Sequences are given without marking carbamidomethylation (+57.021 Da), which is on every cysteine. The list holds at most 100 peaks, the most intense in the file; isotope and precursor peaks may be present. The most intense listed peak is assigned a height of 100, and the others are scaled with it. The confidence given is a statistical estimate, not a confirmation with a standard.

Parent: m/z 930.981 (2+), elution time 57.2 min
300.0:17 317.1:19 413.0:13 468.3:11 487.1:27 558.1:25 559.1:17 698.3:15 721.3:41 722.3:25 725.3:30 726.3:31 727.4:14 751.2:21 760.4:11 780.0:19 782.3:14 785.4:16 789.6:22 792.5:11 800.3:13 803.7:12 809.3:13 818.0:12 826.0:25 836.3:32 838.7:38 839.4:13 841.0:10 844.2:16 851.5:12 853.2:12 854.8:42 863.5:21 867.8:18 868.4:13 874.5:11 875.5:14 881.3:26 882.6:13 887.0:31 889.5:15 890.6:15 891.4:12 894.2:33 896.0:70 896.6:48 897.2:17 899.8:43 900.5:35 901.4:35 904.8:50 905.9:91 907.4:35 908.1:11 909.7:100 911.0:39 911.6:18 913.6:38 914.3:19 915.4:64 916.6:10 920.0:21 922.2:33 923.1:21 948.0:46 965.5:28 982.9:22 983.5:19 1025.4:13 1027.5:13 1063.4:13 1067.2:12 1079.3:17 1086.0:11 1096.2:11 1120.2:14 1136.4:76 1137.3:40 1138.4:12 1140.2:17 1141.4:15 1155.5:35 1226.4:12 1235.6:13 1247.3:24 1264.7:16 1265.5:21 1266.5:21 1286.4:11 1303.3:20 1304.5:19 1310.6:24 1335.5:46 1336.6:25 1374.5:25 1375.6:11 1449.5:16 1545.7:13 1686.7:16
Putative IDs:
1. LLGEIAQGNEN[Deamidated]YAGIAAR (0.90)
Chemical formula: C80H129N23O28 | Backbone bonds with an ion: 14 of 17 | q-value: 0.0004 | Measured neutral mass: 1859.947 Da | Residues the ladder does not order: G3-E4, G14-I15
Annotated peaks: 300.0 is y(3)-NH3; 317.1 is y(3); 413.0 is b(4); 487.1 is y(5); 558.1 is y(6); 721.3 is y(7); 722.3 is y(7) M+1; 725.3 is b(7); 782.3 is b(8); 818.0 is y(16)^2; 836.3 is y(8); 874.5 is y(17)^2; 896.6 is b(9); 922.2 is prec-H2O^2; 965.5 is y(9); 1025.4 is b(10); 1079.3 is y(10); 1136.4 is y(11); 1137.3 is y(11) M+1; 1264.7 is y(12); 1286.4 is b(12)-NH3; 1303.3 is b(12); 1304.5 is b(12) M+1; 1335.5 is y(13); 1336.6 is y(13) M+1; 1374.5 is b(13); 1375.6 is b(13) M+1; 1686.7 is b(17)

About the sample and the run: The protease used was trypsin. Fragmented by CID. Fragment tolerance: 0.5 m/z.